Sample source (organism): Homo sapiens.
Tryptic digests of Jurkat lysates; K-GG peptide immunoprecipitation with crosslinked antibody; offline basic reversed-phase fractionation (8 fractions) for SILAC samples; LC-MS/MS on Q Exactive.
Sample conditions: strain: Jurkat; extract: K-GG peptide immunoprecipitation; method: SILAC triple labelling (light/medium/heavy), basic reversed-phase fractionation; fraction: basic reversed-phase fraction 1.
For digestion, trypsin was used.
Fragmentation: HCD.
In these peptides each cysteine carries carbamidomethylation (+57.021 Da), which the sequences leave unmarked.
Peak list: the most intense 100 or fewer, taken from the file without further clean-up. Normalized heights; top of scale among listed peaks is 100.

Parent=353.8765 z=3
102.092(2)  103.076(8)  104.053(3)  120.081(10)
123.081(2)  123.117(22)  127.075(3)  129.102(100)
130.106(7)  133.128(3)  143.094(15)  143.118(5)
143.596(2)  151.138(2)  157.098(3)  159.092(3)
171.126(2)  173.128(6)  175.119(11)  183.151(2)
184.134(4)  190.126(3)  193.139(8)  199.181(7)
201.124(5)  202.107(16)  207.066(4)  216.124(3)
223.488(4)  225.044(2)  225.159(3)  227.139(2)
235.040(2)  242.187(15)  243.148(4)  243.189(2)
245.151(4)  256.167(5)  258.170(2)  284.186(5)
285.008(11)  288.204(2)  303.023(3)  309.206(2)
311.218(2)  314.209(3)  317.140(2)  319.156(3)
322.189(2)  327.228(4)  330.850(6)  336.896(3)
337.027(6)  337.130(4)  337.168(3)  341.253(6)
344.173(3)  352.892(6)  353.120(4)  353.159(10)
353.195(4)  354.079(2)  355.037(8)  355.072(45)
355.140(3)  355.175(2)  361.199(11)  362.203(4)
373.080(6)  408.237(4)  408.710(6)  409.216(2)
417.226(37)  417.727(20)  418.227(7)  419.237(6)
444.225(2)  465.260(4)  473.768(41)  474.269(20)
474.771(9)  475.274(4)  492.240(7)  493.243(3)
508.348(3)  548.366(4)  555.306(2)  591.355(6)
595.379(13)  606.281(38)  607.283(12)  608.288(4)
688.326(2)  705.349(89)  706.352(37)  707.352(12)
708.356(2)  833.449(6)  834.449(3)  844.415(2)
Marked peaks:
m/z 104.053: imm(M)
m/z 159.092: imm(W)
m/z 175.119: y1
m/z 199.181: a2
m/z 341.253: internal LKV
m/z 344.173: y2-NH3
m/z 361.199: y2
m/z 362.203: y2 13C
m/z 408.710: y6-NH3^2
m/z 409.216: y6-NH3^2 13C
m/z 417.226: y6^2
m/z 417.727: y6^2 13C
m/z 418.227: y6^2 13C2
m/z 465.260: y7-NH3^2
m/z 473.768: y7^2
m/z 474.269: y7^2 13C
m/z 474.771: y7^2 13C2
m/z 475.274: y7^2 13C3
m/z 492.240: y3
m/z 493.243: y3 13C
m/z 606.281: y4
m/z 607.283: y4 13C
m/z 608.288: y4 13C2
m/z 688.326: y5-NH3
m/z 705.349: y5
m/z 706.352: y5 13C
m/z 707.352: y5 13C2
m/z 708.356: y5 13C3
m/z 833.449: y6
m/z 834.449: y6 13C
Assignment: ILKVNMWR, probability 99%
PTMs: none
Molecular formula: C49H82N14O10S
Calculated mass: 1058.6059 Da
Error: +1.7 ppm
Share of listed intensity explained: 47%
Bonds covered: 7 of 7
From protein: Arginine--tRNA ligase, cytoplasmic (RARS1, P54136)
Organism: Homo sapiens